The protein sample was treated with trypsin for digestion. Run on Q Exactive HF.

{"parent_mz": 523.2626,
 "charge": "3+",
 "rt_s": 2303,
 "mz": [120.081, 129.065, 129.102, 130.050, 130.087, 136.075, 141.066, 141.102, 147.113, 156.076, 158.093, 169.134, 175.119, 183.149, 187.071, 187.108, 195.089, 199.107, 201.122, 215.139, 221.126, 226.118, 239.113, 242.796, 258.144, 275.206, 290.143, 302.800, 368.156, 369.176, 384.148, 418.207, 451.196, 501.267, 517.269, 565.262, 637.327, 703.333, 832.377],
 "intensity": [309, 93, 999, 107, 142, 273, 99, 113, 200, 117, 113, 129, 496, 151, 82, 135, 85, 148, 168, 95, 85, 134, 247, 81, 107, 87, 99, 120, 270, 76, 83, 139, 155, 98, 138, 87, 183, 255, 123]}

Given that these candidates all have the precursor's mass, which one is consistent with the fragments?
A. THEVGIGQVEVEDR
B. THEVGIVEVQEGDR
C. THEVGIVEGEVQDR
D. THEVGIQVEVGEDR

C fits best. Tally of matched b and y ions: 5 for A, 7 for B, 9 for C and 5 for D.

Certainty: near certain, 99%
Peak assignments: 158.09 y1-17; 175.12 y1; 239.11 b2; 290.14 y2; 368.16 b3; 418.21 y3; 517.27 y4; 637.33 b6; 703.33 y6; 832.38 y7